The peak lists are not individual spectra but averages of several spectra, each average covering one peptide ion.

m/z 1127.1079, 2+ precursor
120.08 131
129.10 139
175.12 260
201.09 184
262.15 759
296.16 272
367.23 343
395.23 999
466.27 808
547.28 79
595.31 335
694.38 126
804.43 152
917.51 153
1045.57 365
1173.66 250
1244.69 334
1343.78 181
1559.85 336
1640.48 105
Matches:
1) Q[Gln->pyro-Glu]AIVAEVSEVAKGALSAVVADSR [0.99]
Molecular formula: C97H165N27O34; Calculated mass: 2252.2012 Da; Backbone bonds with an ion: 14 of 22; From protein: Large ribosomal subunit protein uL10 (rplJ, P0A7J3); Taxon: Escherichia coli
Fragment matches:
175.12  y_1
201.09  int. AE
262.15  y_2
296.16  b_3
367.23  a_4
395.23  b_4
466.27  b_5
547.28  y_5
595.31  b_6
694.38  b_7
804.43  y_8
917.51  y_9
1045.57  y_11
1173.66  y_12
1244.69  y_13
1343.78  y_14
1559.85  y_16

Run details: Sample organism: Escherichia coli. Spectra were acquired by HCD fragmentation.